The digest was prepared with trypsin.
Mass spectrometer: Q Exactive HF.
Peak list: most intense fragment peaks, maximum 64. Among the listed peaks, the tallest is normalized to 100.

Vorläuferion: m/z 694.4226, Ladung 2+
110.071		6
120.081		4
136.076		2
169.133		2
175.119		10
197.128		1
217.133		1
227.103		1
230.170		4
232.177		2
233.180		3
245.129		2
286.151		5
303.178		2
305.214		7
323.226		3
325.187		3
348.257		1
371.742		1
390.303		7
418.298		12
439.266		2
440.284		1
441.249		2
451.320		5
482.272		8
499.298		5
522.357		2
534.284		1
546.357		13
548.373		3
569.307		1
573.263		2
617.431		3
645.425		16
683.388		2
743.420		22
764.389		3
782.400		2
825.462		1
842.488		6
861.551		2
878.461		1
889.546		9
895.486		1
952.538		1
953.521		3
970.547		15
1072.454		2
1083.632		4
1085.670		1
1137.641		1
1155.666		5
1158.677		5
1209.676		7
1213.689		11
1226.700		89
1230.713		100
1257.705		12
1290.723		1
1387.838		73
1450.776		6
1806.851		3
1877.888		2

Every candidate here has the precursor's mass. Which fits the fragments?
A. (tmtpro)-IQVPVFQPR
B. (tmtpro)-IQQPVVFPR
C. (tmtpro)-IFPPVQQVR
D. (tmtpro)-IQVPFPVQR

Option D, (tmtpro)-IQVPFPVQR.

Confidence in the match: firm
What each peak is:
1387.838: prec+
743.420: y6+
645.425: b3+
970.547: y8+
546.357: b2+
418.298: b1+
175.119: y1+
889.546: b5+
482.272: y4-NH3+
305.214: whole tag
390.303: a1+
842.488: y7+
286.151: y2-NH3+
499.298: y4+
120.081: Imm-F
617.431: a3+
325.187: internal QVP
953.521: y8-NH3+
861.551: a5+
303.178: y2+
441.249: internal VPFP
569.307: internal PFPVQ
825.462: y7-NH3+
1085.670: b7+